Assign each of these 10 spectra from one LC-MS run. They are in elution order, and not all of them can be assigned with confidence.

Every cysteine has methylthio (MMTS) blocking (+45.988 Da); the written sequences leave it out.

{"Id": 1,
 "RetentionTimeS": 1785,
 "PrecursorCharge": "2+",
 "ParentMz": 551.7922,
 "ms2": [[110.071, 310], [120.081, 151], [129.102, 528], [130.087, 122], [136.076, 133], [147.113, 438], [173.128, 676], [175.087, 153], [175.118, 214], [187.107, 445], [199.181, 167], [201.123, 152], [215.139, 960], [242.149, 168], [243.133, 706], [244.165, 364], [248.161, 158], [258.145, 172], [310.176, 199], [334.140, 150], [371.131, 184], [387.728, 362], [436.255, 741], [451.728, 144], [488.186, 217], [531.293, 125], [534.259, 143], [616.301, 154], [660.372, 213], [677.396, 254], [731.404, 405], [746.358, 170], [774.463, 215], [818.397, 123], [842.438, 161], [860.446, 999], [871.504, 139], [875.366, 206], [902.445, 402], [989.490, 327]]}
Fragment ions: 129.102 = y1-H2O, 130.087 = y1-NH3, 147.113 = y1, 215.139 = a2, 243.133 = b2, 248.161 = y2, 660.372 = y6, 731.404 = y7, 842.438 = y8-H2O, 860.446 = y8, 989.490 = y9
Peptide: LEEANNALTK 99%
Calculated mass: 1101.5666 Da
From protein: Rho-associated protein kinase 1 (Rock1, Q63644)

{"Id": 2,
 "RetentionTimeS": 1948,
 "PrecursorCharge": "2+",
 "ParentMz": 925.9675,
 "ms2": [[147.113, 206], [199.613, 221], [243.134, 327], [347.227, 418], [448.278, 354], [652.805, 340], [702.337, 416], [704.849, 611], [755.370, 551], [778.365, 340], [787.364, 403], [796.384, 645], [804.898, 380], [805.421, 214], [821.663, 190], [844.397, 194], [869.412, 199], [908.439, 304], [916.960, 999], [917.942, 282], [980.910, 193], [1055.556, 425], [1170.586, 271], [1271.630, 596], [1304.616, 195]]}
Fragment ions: 147.113 = y1, 243.134 = b2, 347.227 = y3, 448.278 = y4, 652.805 = b11^2, 702.337 = b12^2, 704.849 = y12^2, 755.370 = y13^2, 778.365 = b7-H2O, 787.364 = b14-H2O^2, 796.384 = b7, 804.898 = y14^2, 844.397 = b15-NH3^2, 869.412 = y15^2, 916.960 = p-H2O^2, 1055.556 = y9, 1170.586 = y10, 1271.630 = y11
Peptide: LEVTHTDHQNEVTSLK 99%
Calculated mass: 1849.9170 Da

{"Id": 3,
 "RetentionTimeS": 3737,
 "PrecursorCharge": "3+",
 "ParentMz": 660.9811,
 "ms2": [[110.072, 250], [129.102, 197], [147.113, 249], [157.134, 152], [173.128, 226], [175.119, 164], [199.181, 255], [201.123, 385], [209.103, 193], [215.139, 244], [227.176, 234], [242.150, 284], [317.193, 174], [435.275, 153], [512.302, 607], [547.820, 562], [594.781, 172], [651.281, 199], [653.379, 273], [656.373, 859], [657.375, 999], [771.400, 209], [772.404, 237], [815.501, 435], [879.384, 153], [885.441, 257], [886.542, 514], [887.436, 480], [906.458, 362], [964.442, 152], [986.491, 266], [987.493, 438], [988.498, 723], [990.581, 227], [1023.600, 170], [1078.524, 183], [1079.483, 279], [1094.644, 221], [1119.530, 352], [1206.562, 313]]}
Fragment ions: 110.072 = imm H, 129.102 = y1-H2O, 147.113 = y1, 201.123 = y2-NH3, 653.379 = y6
Peptide: GAVTGHEECVDALLQHGAK 60%; else something unlisted 40%

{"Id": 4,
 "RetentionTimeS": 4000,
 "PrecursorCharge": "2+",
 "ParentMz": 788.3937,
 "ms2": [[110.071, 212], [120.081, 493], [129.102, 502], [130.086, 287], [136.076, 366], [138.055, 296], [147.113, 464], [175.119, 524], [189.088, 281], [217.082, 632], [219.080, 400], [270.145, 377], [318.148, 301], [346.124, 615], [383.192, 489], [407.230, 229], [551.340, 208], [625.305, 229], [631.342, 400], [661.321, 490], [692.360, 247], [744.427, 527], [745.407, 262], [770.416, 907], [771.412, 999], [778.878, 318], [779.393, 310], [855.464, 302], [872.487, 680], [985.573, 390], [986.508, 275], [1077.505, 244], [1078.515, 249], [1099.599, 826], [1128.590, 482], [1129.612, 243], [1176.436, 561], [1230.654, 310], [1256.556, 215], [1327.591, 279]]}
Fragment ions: 129.102 = y1-H2O, 130.086 = y1-NH3, 147.113 = y1, 189.088 = a2, 217.082 = b2, 346.124 = b3, 631.342 = y5, 744.427 = y6, 855.464 = y7-NH3, 872.487 = y7, 985.573 = y8, 1230.654 = y10
Peptide: SEEMNLQINELQK 99%
Calculated mass: 1574.7610 Da

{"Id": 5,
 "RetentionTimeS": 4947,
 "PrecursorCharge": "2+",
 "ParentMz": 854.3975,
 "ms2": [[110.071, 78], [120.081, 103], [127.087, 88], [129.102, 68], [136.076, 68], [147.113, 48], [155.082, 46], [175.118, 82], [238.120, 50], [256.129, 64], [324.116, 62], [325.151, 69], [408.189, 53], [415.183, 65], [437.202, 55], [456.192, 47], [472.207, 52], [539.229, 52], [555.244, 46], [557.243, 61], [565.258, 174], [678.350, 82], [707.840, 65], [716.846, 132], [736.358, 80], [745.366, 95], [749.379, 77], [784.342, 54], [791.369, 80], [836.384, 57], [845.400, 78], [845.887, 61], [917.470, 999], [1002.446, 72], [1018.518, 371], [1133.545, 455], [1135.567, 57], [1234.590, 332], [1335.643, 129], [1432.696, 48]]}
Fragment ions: 127.087 = internal GP-CO, 155.082 = internal GP, 175.118 = y1, 238.120 = internal GPT-H2O, 256.129 = internal GPT, 324.116 = y2, 415.183 = internal PTTD, 437.202 = y3, 456.192 = b5-H2O, 557.243 = b6-H2O, 565.258 = y4, 678.350 = y5, 707.840 = y13-H2O^2, 716.846 = y13^2, 736.358 = y14-H2O^2, 745.366 = y14^2, 749.379 = y6, 845.400 = p-H2O^2, 845.887 = p-NH3^2, 917.470 = y8, 1018.518 = y9, 1133.545 = y10, 1234.590 = y11, 1335.643 = y12, 1432.696 = y13
Peptide: MSGPTTDTPAAIQICR 99%
Calculated mass: 1706.7790 Da

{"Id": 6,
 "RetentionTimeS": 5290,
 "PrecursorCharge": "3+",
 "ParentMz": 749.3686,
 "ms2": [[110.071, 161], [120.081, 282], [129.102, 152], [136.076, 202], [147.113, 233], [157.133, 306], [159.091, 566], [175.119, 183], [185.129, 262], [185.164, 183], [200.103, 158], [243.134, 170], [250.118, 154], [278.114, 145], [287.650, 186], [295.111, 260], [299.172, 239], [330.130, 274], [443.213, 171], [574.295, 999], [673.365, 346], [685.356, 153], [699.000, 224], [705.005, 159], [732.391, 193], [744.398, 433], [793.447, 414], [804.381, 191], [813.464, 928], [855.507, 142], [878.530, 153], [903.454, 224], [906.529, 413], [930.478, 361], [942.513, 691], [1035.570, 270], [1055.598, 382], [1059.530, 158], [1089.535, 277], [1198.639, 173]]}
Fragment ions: 120.081 = imm F, 159.091 = imm W, 175.119 = y1, 200.103 = b2, 287.650 = y5^2, 574.295 = y5, 673.365 = y6, 685.356 = y13^2, 744.398 = y7, 930.478 = y8, 1059.530 = y9
Peptide: AQSFDVASAPAAAEWAVPQSSR 90%
Calculated mass: 2245.0764 Da
From protein: Intersectin-1 (Itsn1, Q9WVE9)

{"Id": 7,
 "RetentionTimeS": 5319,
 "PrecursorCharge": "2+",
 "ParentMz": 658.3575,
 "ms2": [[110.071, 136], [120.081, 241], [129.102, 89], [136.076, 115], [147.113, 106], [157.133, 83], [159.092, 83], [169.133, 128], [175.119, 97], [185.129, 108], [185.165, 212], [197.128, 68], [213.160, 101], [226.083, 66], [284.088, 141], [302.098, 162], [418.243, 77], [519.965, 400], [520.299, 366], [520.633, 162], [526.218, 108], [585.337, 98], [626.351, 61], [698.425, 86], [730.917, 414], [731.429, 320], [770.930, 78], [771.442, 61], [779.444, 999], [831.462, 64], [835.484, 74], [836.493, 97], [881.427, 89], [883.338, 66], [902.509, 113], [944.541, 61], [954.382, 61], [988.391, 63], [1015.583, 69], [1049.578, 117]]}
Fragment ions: 110.071 = imm H, 120.081 = imm F, 159.092 = imm W, 175.119 = y1, 418.243 = y7^2, 585.337 = y5, 698.425 = y6, 835.484 = y7
Peptide: FFWHLALPER 90%
Calculated mass: 1314.6873 Da
From protein: Caspase-6 (Casp6, O35397)

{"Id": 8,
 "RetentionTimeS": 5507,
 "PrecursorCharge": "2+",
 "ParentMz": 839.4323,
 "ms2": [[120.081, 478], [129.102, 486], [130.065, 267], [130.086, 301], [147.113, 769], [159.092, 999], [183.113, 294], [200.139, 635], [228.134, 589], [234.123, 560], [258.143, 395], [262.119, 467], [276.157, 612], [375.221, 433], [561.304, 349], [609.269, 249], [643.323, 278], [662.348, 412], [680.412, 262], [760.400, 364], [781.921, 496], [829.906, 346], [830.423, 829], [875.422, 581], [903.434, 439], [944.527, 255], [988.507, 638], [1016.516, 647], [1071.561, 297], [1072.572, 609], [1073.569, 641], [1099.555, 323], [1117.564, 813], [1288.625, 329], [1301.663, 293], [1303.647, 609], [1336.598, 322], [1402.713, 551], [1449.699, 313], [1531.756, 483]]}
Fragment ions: 120.081 = imm F, 129.102 = y1-H2O, 130.086 = y1-NH3, 147.113 = y1, 159.092 = imm W, 200.139 = internal QV-CO, 228.134 = internal QV, 258.143 = y2-H2O, 276.157 = y2, 375.221 = y3, 561.304 = y4, 643.323 = b10-H2O^2, 662.348 = y5, 781.921 = y12^2, 830.423 = p-H2O^2, 903.434 = b7, 1016.516 = b8, 1099.555 = b9-H2O, 1117.564 = b9, 1303.647 = b10, 1402.713 = b11, 1531.756 = b12
Peptide: DREFQQVLTWVEK 99%
Calculated mass: 1676.8522 Da

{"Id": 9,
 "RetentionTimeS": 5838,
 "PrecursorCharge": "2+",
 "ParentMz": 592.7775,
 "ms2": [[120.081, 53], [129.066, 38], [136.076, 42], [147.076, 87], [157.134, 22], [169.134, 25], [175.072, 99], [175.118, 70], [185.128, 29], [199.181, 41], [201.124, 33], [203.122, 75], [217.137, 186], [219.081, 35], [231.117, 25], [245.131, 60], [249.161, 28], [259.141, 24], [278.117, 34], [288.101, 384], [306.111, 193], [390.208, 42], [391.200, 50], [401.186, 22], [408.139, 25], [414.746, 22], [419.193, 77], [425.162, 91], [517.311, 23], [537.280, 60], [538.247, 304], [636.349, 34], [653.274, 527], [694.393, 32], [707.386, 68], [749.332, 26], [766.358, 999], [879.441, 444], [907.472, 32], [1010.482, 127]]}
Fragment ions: 147.076 = a2, 175.072 = b2, 175.118 = y1, 217.137 = internal MI-CO, 219.081 = internal SM, 245.131 = internal MI, 259.141 = y2-NH3, 278.117 = a3, 288.101 = b3-H2O, 306.111 = b3, 391.200 = a4, 401.186 = b4-H2O, 408.139 = y3-NH3, 419.193 = b4, 425.162 = y3, 538.247 = y4, 653.274 = y5, 749.332 = y6-NH3, 766.358 = y6, 879.441 = y7, 1010.482 = y8
Peptide: SSMILDICTR 99%
Calculated mass: 1183.5399 Da
From protein: Complement C3 (C3, P01026)

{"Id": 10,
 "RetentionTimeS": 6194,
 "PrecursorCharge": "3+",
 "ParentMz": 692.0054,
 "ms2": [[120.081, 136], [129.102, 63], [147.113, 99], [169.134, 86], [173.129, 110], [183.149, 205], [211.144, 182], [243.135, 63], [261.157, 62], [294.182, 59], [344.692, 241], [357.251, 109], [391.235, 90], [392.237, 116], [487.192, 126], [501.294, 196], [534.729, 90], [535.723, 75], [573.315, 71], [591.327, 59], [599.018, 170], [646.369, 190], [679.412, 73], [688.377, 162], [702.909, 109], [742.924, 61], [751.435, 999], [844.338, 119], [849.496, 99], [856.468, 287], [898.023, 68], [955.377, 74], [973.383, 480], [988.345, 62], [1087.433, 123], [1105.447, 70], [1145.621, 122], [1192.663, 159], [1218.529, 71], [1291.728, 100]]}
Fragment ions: 120.081 = imm F, 344.692 = y6^2, 573.315 = y5-H2O, 591.327 = y5, 688.377 = y6, 856.468 = y8, 1087.433 = b10-H2O, 1105.447 = b10, 1218.529 = b11
Peptide: [Gln->pyro-Glu]-QCAVYHTSSVLPAPPFTAR 60%; else something unlisted 40%

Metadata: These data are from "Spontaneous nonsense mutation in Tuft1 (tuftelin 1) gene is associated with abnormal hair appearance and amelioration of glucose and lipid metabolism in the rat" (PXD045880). Source species: Rattus norvegicus. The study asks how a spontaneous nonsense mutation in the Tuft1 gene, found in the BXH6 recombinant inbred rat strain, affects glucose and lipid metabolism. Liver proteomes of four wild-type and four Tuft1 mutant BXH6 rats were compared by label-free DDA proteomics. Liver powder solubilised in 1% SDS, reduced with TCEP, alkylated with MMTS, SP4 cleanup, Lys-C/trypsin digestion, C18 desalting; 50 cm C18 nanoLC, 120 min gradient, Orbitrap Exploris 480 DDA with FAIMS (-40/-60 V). Conditions of this sample: strain: BXH6 recombinant inbred; material: liver; genotype: wild type. The digestion used trypsin. Fragmentation by HCD; spectra measured on Orbitrap Exploris 480.